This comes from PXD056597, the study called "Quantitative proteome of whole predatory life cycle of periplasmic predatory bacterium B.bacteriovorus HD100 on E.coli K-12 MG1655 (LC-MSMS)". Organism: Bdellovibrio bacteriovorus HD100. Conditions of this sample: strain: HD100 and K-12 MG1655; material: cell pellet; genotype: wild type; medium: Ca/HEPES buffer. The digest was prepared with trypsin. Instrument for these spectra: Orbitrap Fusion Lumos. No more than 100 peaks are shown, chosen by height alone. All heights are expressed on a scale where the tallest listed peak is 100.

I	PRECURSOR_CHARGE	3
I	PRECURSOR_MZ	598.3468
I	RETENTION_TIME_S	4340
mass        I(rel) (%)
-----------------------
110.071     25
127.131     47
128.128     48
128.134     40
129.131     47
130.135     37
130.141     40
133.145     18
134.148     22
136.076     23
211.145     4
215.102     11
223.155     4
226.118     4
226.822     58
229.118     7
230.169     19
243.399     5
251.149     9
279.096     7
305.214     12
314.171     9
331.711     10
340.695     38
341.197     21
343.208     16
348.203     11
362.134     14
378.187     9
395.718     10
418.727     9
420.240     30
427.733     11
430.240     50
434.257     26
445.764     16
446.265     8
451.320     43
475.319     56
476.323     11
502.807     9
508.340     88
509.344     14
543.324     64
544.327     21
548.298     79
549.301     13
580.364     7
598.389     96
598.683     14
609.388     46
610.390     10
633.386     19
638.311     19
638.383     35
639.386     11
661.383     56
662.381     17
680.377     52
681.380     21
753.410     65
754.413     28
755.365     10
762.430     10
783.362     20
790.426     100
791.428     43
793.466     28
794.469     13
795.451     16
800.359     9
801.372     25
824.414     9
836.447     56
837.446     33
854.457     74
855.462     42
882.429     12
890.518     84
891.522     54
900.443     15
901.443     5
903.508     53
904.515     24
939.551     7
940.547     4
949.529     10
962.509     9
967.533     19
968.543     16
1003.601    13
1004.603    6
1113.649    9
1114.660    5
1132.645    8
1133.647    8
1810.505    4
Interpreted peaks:
- 343.208: y3
- 430.240: y4
- 543.324: y5
- 680.377: y6
- 340.695: y6 2+
- 793.466: y7
- 890.518: y8
- 445.764: y8 2+
- 1003.601: y9
- 1132.645: y10
- 434.257: b1
- 548.298: b2
- 661.383: b3
- 790.426: b4
- 903.508: b5
- 1113.649: b7
- 633.386: a3
- 762.430: a4
- 211.145: LP internal
- 223.155: LH-CO internal
- 251.149: LH internal
- 348.203: PLH internal
- 110.071: imm(H)
- 305.214: tag ion
- 127.131: reporter
- 128.128: reporter
- 128.134: reporter
- 129.131: reporter
- 130.135: reporter
- 130.141: reporter
- 133.145: reporter
- 134.148: reporter
- 341.197: y6 2+ iso1
- 446.265: y8 2+ iso1
- 544.327: y5 iso1
- 549.301: b2 iso1
- 662.381: b3 iso1
- 681.380: y6 iso1
- 791.428: b4 iso1
- 794.469: y7 iso1
- 891.522: y8 iso1
- 904.515: b5 iso1
- 1004.603: y9 iso1
- 1114.660: b7 iso1
- 1133.647: y10 iso1
Sequences that fit:
  [TMTpro]-ENIELPLHLSPAR (secure)
Modifications: a TMTpro tag on the N-terminus
Matched intensity: 53%
Bonds covered: 10 of 12
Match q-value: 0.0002
Protein match: ABC-type antimicrobial peptide transporter, ATPase component (Bd1111, Q6MNW9)
Position in protein: 105-117
Organism: Bdellovibrio bacteriovorus